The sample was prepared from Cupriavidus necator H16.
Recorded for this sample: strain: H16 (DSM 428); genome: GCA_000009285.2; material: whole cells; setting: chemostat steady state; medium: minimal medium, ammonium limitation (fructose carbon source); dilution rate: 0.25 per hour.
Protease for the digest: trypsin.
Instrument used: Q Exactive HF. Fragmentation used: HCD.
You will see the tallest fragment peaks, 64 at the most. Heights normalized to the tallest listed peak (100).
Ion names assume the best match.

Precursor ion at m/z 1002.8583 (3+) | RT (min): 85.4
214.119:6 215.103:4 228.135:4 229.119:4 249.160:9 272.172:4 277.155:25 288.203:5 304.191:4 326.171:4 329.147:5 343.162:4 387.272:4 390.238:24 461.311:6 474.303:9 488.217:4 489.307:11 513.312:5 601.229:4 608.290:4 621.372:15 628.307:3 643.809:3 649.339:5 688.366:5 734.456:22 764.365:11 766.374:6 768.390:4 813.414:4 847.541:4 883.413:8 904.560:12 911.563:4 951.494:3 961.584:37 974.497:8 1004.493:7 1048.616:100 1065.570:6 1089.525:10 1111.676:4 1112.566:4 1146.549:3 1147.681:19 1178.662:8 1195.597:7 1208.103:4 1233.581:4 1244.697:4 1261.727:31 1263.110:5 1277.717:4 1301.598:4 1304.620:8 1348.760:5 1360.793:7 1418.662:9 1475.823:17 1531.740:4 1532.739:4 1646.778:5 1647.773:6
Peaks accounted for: 288.203 is y2; 387.272 is y3; 474.303 is y4; 621.372 is y5; 734.456 is y6; 847.541 is y7; 904.560 is y8; 961.584 is y9; 1048.616 is y10; 1147.681 is y11; 1261.727 is y12; 1360.793 is y13; 1475.823 is y14; 277.155 is b2; 390.238 is b3; 489.307 is b4; 649.339 is b5; 764.365 is b6; 974.497 is b8; 1089.525 is b9; 1146.549 is b10; 1233.581 is b11; 1304.620 is b12; 1418.662 is b13; 1531.740 is b14; 1646.778 is b15; 1244.697 is y12-NH3; 249.160 is a2; 461.311 is a4; 214.119 is internal-VN; 215.103 is internal-DV; 228.135 is internal-NI; 229.119 is internal-LD; 326.171 is internal-DPL; 329.147 is internal-DVN; 343.162 is internal-NID; 488.217 is internal-LVC(+57.02)D; 1532.739 is b14 isotope; 1647.773 is b15 isotope
Call: YLLVC(+57.02)DPLDGSANIDVNVSGGIIFSVLR (prob. 99%)
Mass error: -0.0 ppm; Share of listed intensity explained: 80%; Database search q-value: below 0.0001